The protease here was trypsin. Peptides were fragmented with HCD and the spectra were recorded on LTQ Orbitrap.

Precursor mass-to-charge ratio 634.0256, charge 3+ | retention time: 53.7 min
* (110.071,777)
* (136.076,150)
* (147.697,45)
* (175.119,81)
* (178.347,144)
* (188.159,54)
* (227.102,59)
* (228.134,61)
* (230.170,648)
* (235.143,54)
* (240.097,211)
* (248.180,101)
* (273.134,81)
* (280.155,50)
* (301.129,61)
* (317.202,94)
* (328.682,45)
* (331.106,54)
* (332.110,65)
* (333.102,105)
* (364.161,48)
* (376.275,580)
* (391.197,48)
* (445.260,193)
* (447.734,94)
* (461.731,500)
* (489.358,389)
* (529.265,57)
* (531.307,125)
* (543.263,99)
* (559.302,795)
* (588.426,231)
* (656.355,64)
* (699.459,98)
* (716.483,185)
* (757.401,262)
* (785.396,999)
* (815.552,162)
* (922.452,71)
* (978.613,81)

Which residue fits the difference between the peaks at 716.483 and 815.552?
Taking the difference yields 99.069, in agreement with valine (V), residue mass 99.068.

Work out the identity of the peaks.
b5+ 785.396 | b3+ 559.302 | imm. H 110.071 | intact tag 230.170 | y1+ 376.275 | b6++ 461.731 | y2+ 489.358 | a5+ 757.401 | y3+ 588.426 | b2+ 445.260 | y4+ 716.483 | y5+ 815.552 | imm. Y 136.076 | a3+ 531.307 | b7++ 543.263 | y4-NH3+ 699.459 | b1+ 317.202 | int. HY-CO 273.134 | y6+ 978.613 | b6+ 922.452 | b4+ 656.355 | int. HY 301.129 | int. VQ 228.134 | int. PE 227.102 | int. PEH 364.161 | int. YVQ 391.197

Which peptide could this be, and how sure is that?
[TMT6plex]-SQNPEHYVQVLK[TMT6plex] (prob. 0.99)

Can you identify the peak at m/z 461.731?
What appears at m/z 461.731 is b6++, namely the first 6 residues (SQNPEH), charge 2+.